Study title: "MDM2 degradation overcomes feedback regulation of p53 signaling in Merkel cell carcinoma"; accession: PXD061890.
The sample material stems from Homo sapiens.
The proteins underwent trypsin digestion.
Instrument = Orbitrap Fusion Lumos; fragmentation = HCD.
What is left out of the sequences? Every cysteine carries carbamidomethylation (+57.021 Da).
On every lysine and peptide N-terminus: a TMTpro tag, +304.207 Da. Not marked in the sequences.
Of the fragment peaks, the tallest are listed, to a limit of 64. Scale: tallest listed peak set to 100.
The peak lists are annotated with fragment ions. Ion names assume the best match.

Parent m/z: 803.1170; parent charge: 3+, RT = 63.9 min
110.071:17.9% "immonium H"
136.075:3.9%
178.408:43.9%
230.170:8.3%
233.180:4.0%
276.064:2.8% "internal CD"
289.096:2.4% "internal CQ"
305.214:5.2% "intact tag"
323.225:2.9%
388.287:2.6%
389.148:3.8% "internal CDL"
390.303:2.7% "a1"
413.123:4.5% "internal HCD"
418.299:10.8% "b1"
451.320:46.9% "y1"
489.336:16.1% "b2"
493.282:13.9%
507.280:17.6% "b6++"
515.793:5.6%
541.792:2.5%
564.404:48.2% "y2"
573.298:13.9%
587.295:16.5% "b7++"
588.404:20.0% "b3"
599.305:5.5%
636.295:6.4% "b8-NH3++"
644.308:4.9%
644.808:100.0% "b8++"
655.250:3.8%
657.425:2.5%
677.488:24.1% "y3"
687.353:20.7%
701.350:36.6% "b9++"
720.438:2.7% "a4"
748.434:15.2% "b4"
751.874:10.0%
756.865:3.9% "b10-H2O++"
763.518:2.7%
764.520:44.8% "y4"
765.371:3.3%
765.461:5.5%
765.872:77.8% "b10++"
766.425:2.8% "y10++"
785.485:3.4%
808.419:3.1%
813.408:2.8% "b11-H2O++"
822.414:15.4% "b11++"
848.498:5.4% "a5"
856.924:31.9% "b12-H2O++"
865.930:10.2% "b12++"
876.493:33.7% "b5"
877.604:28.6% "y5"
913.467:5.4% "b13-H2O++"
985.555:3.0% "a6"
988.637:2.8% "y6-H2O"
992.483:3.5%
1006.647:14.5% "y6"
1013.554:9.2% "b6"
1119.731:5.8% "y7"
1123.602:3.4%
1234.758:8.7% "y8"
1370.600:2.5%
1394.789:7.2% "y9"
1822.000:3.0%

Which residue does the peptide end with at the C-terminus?
K = lysine.

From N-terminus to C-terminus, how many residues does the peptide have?
15 residues in total.

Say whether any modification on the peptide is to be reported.
No modification to report.

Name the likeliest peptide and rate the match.
LAVCQHCDLELSILK (99%)